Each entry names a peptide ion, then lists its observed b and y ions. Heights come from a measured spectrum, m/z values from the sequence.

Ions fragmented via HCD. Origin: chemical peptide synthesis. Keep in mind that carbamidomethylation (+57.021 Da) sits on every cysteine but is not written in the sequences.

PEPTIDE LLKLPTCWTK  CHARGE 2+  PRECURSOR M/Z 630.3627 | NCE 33
147.113 7 y_1
227.175 9 b_2
248.160 6 y_2
355.270 9 b_3
396.689 4 y_6²⁺
434.240 4 y_3
453.231 1 y_7²⁺
468.354 30 b_4
517.279 16 y_8²⁺
573.821 4 y_9²⁺
594.270 5 y_4
695.318 4 y_5
792.371 100 y_6
905.455 35 y_7
1033.550 20 y_8
1146.634 1 y_9

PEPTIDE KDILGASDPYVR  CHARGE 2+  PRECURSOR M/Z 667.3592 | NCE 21
175.119 3 y_1
244.129 4 b_2
357.213 9 b_3
470.297 19 b_4
527.319 2 b_5
534.303 100 y_4
598.356 7 b_6
649.330 2 y_5
736.362 11 y_6
800.415 83 b_8
807.400 8 y_7
864.421 34 y_8
977.505 15 y_9
1090.589 6 y_10
1205.616 12 y_11

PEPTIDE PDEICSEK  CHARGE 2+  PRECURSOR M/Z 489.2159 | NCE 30
147.113 17 y_1
213.087 32 b_2
276.155 4 y_2
342.130 24 b_3
363.187 14 y_3
455.214 8 b_4
523.218 30 y_4
615.244 3 b_5
636.302 23 y_5
765.345 44 y_6
831.319 1 b_7
880.372 100 y_7

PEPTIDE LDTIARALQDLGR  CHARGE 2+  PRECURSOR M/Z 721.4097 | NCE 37
175.119 29 y_1
229.118 17 b_2
232.140 7 y_2
330.166 21 b_3
345.224 100 y_3
460.251 5 y_4
464.770 2 y_8²⁺
500.288 2 y_9²⁺
514.287 1 b_5
556.830 3 y_10²⁺
588.310 6 y_5
607.354 86 y_11²⁺
664.868 3 y_12²⁺
670.388 5 b_6
701.394 10 y_6
741.425 3 b_7
772.431 23 y_7
854.509 4 b_8
1097.595 54 b_10
1210.679 2 b_11
1267.700 5 b_12

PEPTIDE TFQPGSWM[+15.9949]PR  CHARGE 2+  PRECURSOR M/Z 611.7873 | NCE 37
175.119 10 y_1
249.123 45 b_2
272.172 39 y_2
377.182 10 b_3
419.207 19 y_3
423.700 13 y_7²⁺
605.286 19 y_4
692.318 6 y_5
749.340 29 y_6
846.393 100 y_7
974.451 6 y_8

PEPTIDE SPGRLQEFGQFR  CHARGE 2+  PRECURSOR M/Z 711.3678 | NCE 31
175.119 78 y_1
185.092 8 b_2
242.114 5 b_3
322.187 8 y_2
398.215 42 b_4
507.267 27 y_4
550.778 6 b_10²⁺
619.325 50 y_10²⁺
624.312 5 b_11²⁺
639.357 20 b_6
654.336 100 y_5
667.852 20 y_11²⁺
768.400 72 b_7
783.378 39 y_6
911.437 56 y_7
915.468 20 b_8
972.490 23 b_9
1024.521 77 y_8
1100.548 47 b_10
1247.617 27 b_11

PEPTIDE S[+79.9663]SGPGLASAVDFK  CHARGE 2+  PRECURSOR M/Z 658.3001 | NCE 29
147.113 6 y_1
255.038 5 b_2
294.181 22 y_2
312.059 2 b_3
409.208 6 y_3
502.774 100 y_10²⁺
508.277 3 y_4
531.285 5 y_11²⁺
579.314 5 y_5
666.346 16 y_6
737.383 31 y_7
850.467 12 y_8
907.488 13 y_9
1004.541 31 y_10
1061.563 2 y_11